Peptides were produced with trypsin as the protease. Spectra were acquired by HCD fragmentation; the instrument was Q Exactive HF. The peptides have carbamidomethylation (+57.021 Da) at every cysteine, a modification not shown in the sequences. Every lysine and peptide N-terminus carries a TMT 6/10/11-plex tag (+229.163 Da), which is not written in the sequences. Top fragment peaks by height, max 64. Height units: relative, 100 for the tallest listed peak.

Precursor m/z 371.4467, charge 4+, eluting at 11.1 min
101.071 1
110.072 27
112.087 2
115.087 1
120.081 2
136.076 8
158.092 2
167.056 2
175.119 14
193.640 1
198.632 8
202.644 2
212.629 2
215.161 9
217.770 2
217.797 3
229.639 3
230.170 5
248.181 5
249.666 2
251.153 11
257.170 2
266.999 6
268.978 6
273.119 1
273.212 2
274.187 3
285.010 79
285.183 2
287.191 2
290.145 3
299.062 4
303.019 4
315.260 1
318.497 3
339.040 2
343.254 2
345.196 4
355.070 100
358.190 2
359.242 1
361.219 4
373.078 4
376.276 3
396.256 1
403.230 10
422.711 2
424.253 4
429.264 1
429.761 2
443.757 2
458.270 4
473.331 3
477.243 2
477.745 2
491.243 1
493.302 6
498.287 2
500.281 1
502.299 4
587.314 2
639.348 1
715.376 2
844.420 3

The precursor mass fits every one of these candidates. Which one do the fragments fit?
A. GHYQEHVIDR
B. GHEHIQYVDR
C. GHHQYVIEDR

The answer is A. Matched b and y fragment ions: 14 for A, 5 for B and 5 for C.

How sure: 99%
Fragment ions:
y1 175.12
y2 290.15
y3 403.23
y4 502.30
y5 639.35
b1 287.19
b2 424.25
b2^2 212.63
b3 587.31
b4 715.38
b4^2 358.19
b5 844.42
b5^2 422.71
b6^2 491.24
y1-17 158.09
y2-17 273.12
a2 396.26
imm(Q) 101.07
imm(H) 110.07
imm(R-17) 112.09
imm(Y) 136.08
tag ion 230.17